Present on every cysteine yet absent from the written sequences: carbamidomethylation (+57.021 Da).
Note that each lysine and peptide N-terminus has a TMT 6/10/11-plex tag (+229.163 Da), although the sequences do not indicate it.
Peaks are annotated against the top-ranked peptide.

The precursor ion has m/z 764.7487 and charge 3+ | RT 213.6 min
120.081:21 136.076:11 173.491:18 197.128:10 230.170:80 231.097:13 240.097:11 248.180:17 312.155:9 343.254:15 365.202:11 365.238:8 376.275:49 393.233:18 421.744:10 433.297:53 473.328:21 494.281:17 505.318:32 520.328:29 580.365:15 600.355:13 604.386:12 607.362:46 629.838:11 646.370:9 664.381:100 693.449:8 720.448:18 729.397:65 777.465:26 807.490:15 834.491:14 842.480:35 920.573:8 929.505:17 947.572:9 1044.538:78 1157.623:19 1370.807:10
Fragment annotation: 376.275 = y1+ +K; 433.297 = y2+ +G; 520.328 = y3+ +S; 607.362 = y4+ +S; 664.381 = y5+ +G; 777.465 = y6+ +L; 343.254 = b1+ +L; 600.355 = b3+ +QE; 729.397 = b4+ +E; 842.480 = b5+ +I; 929.505 = b6+ +S; 1044.538 = b7+ +D; 1157.623 = b8+ +L; 646.370 = y5-H2O+; 231.097 = internal TE; 230.170 = tag ion
Sequence: LQEEISDLTEQLGSSGK 0.99
Modified residues: only the fixed ones
Formula: C92[13C]8H168N22[15N]2O36
Error: -0.8 ppm
Intensity explained: 66%
Bonds covered: 13 of 16
Termini: one end was not made by the enzyme
Order taken from the database: Q2-E3, T9-Q11

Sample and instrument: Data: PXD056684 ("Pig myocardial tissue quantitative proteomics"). Sample: Sus scrofa domesticus. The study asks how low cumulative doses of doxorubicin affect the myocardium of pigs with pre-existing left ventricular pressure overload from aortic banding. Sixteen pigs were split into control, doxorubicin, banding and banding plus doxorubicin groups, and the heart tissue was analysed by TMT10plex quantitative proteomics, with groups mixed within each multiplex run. Conditions of this sample: strain: Large White; material: myocardial tissue. Digested with trypsin. Mass spectrometer: Orbitrap Fusion. Fragmentation method: HCD.